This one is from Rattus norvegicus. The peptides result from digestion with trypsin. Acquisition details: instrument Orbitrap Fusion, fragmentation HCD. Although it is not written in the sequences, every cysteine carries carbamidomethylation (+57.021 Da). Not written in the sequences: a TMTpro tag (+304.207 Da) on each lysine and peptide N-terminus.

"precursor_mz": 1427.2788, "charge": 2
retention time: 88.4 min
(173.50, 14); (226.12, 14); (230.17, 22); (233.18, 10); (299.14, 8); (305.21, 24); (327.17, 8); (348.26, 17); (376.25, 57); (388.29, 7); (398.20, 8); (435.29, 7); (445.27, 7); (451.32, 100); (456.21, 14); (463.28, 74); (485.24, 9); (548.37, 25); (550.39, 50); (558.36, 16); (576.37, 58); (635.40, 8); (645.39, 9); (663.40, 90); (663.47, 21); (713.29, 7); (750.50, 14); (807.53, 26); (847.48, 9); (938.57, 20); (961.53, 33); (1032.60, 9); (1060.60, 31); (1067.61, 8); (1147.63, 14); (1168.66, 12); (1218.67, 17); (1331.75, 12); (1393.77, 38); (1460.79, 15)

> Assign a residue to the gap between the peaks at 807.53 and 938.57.
The residue matching the gap of 131.04 is methionine (M), residue mass 131.04.

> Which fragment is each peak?
| m/z | ion |
|---|---|
| 226.12 | internal PQ |
| 299.14 | internal PSN |
| 305.21 | intact tag |
| 327.17 | internal PQT |
| 348.26 | a1 |
| 376.25 | b1 |
| 398.20 | internal PSNV |
| 435.29 | a2 |
| 445.27 | b2-H2O |
| 451.32 | y1 |
| 456.21 | internal EPQT |
| 463.28 | b2 |
| 485.24 | internal PSNVS |
| 548.37 | a3 |
| 550.39 | y2 |
| 558.36 | b3-H2O |
| 576.37 | b3 |
| 635.40 | a4 |
| 645.39 | b4-H2O |
| 663.40 | b4 |
| 663.47 | y3 |
| 750.50 | y4 |
| 807.53 | y5 |
| 847.48 | b6 |
| 938.57 | y6 |
| 961.53 | b7 |
| 1032.60 | a8 |
| 1060.60 | b8 |
| 1067.61 | y7 |
| 1147.63 | b9 |
| 1168.66 | y8 |
| 1218.67 | b10 |
| 1331.75 | b11 |
| 1393.77 | y10 |
| 1460.79 | b12 |

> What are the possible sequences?
ASISPSNVSALEPQTEMGSIVK
Conf.: firm

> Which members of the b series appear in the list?
b1, b2, b3, b4, b6, b7, b8, b9, b10, b11 and b12.

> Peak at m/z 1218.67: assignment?
Identity of m/z 1218.67: b10 - the first 10 residues (ASISPSNVSA), charge 1+.

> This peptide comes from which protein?
Reticulon-4 (Rtn4, Q9JK11), residues 919 to 940.

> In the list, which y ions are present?
y1, y2, y3, y4, y5, y6, y7, y8 and y10.